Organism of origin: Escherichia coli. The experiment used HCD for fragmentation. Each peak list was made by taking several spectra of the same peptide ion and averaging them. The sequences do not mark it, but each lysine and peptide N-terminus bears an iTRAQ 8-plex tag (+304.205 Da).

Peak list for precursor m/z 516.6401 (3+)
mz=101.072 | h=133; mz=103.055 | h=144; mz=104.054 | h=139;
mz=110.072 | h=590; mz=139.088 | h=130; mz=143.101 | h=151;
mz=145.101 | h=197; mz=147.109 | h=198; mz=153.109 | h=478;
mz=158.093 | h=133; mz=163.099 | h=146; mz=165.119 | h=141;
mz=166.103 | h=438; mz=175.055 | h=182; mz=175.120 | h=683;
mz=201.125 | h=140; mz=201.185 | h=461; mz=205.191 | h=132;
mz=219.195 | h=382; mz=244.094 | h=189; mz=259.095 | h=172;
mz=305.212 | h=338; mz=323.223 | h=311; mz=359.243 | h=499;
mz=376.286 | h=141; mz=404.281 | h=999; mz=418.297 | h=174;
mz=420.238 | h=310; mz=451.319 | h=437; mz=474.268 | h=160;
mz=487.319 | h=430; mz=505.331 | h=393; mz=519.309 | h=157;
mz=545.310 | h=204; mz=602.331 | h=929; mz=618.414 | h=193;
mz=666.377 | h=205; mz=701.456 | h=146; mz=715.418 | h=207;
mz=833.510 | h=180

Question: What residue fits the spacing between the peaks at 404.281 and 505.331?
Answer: Spacing 101.050 -> threonine (T), residue mass 101.048.

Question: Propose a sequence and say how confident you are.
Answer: VTLTNLGADIAR (0.99)

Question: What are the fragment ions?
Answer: 175.12 = y1, 359.24 = y3, 474.27 = y4, 545.31 = y5, 602.33 = y6, 715.42 = y7, 404.28 = b1, 505.33 = b2, 618.41 = b3, 833.51 = b5, 158.09 = y1-NH3, 487.32 = b2-H2O, 701.46 = b4-H2O, 376.29 = a1, 244.09 = int(GAD), 305.21 = intact tag

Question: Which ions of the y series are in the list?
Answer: y1, y3, y4, y5, y6 and y7.